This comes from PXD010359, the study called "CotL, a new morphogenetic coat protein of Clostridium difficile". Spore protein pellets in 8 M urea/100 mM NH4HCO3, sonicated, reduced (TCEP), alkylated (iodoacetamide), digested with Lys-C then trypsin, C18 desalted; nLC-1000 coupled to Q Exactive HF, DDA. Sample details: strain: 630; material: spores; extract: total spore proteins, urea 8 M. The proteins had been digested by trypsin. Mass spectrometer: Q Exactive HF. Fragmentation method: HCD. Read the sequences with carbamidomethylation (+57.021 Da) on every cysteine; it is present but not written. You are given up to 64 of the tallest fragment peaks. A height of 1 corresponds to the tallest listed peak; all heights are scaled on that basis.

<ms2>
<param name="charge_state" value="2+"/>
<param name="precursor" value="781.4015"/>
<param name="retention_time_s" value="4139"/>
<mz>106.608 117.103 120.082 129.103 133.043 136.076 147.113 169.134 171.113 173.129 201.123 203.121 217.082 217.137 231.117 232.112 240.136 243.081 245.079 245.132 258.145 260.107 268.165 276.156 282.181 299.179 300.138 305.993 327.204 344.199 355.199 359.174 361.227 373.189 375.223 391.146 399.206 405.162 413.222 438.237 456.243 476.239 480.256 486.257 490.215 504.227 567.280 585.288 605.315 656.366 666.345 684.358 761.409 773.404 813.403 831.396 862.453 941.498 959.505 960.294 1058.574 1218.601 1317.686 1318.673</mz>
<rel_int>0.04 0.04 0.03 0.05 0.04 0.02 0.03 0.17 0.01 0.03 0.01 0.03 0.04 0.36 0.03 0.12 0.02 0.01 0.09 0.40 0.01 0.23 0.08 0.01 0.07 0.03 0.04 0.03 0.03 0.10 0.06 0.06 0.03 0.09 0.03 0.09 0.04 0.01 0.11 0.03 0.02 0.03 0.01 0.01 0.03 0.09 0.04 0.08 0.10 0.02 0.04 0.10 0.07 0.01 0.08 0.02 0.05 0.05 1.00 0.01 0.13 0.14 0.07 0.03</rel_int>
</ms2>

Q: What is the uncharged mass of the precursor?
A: Result 1560.788 Da; calc: (m/z − 1.00728) × 2.

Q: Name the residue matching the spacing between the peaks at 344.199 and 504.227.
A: The two peaks differ by 160.028; this matches cysteine (C) with carbamidomethylation, residue mass 160.031.

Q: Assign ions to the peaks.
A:
y1 +K: 147.113
y2 +E: 276.156
y3 +V: 375.223
y5 +TE: 605.315
y7 +GV: 761.409
y8 +T: 862.453
y9 +P: 959.505
y9++: 480.256
y10 +V: 1058.574
y11 +C: 1218.601
y12 +V: 1317.686
b2 +IM: 245.132
b3 +V: 344.199
b4 +C: 504.227
y1-H2O: 129.103
y2-H2O: 258.145
y4-H2O: 486.257
y9-H2O: 941.498
b5-H2O: 585.288
a2: 217.137
a4: 476.239
int VT-CO: 173.129
int VT: 201.123
int MV-CO: 203.121
int MV: 231.117
int VC-CO: 232.112
int VC: 260.107
int VPTG: 355.199
int VCV: 359.174
int MVC: 391.146
int PTGVT: 456.243
int MVCV: 490.215
imm(C(cam)): 133.043

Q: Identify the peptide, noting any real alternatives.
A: IMVCVPTGVTEVEK
Match confidence: 99%

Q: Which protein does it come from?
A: Cell shape-determining protein MreB (mreB1, Q18CM0), residues 101 to 114.